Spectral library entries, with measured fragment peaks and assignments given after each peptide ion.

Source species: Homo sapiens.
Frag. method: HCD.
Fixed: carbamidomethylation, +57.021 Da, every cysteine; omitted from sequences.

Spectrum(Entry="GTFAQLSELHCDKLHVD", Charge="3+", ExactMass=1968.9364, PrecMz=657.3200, peaks=[(147.113,12),(159.077,19,"b2"),(167.093,7),(175.120,12),(191.118,28),(195.089,28),(200.103,17),(204.135,17),(219.113,17),(219.149,27),(221.105,7),(221.129,12),(237.121,22),(242.186,49),(247.144,18),(249.099,29),(256.166,28),(265.118,12),(267.109,26),(288.134,65,"b3-H2O"),(306.145,15,"b3"),(320.135,13),(323.244,12),(338.147,14),(341.255,51),(347.174,10,"internal FAQ"),(349.186,6,"a4"),(370.174,30,"y3"),(377.183,6,"b4"),(451.228,7),(512.242,18,"y8++"),(593.352,6),(610.299,16),(624.878,34),(666.840,11),(672.825,7),(676.818,35,"y11++"),(680.398,7),(716.849,12),(722.364,12),(733.359,56,"y12++"),(743.442,48),(747.390,6),(751.434,15),(754.376,6),(766.388,13),(788.385,19,"y13-H2O++"),(788.879,46,"y13-NH3++"),(797.388,19,"y13++"),(815.384,6),(832.909,34,"y14++"),(833.407,45,"y14++ iso1"),(864.519,18),(886.408,15,"y7"),(887.448,20),(888.437,7),(889.443,7),(906.445,17,"y15++"),(973.499,100),(977.603,14),(1023.479,11,"y8"),(1048.646,22),(1072.571,26),(1073.559,6)])
Estimated probability: 99%